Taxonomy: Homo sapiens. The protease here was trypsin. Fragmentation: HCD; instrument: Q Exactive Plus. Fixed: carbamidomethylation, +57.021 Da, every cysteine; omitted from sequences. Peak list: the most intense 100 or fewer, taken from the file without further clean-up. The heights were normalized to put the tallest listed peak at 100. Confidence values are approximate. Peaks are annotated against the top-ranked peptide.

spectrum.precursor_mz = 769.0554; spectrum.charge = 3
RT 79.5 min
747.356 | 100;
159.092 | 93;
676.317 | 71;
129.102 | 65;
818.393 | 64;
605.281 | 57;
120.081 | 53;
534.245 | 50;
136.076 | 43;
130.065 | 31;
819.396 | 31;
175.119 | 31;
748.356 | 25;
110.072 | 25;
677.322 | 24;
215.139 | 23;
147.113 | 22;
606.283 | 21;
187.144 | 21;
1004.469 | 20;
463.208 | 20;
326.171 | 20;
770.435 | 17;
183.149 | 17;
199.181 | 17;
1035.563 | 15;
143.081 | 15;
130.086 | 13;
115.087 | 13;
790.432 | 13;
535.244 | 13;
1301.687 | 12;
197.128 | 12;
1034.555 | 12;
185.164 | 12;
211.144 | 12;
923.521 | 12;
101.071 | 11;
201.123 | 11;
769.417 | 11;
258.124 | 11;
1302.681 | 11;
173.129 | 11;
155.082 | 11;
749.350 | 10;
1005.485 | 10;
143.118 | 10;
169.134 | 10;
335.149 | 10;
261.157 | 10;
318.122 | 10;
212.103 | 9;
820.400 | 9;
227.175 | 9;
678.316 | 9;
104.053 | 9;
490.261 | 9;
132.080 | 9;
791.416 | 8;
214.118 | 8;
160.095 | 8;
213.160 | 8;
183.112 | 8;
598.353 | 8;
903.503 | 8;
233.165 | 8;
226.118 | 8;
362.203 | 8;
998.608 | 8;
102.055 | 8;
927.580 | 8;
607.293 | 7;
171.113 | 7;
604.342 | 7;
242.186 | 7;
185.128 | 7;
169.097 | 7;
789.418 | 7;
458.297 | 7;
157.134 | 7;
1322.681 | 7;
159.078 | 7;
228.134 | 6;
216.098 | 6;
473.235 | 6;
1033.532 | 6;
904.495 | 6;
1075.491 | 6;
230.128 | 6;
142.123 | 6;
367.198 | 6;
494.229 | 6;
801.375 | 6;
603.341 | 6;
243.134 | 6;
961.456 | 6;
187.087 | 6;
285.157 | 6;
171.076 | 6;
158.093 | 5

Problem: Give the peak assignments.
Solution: 175.119 is y1 +R; 335.149 is y2 +C; 463.208 is y3 +Q; 534.245 is y4 +A; 605.281 is y5 +A; 676.317 is y6 +A; 747.356 is y7 +A; 818.393 is y8 +A; 1004.469 is y9 +W; 242.186 is b2 +IK; 598.353 is b5 +LEN; 923.521 is b8 +PLD; 158.093 is y1-17; 318.122 is y2-17; 801.375 is y8-17; 494.229 is y9-17^2+; 169.134 is b3-18^2+; 115.087 is int AA-28; 143.081 is int AA; 159.078 is int SA; 183.149 is int PL-28; 211.144 is int PL; 212.103 is int NP; 214.118 is int AAA; 215.139 is int LE-28; 216.098 is int GSA; 230.128 is int AW-28; 243.134 is int LE; 258.124 is int AW; 285.157 is int AAAA; 326.171 is int PLD; 101.071 is imm Q; 102.055 is imm E; 136.076 is imm Y; 159.092 is imm W; 160.095 is imm W iso1; 535.244 is y4 iso1; 606.283 is y5 iso1; 677.322 is y6 iso1; 748.356 is y7 iso1; 819.396 is y8 iso1; 820.400 is y8 iso2

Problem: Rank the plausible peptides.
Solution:
* IKLENPLDYGSAWAAAAAQCR (99%)

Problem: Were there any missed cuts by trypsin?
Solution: Cleavage did not occur after K2; the total is 1.

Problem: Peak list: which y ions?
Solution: y1, y2, y3, y4, y5, y6, y7, y8 and y9.

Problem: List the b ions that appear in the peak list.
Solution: b2, b5 and b8.

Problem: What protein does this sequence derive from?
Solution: Androgen receptor (AR, P10275), residues 387 to 407.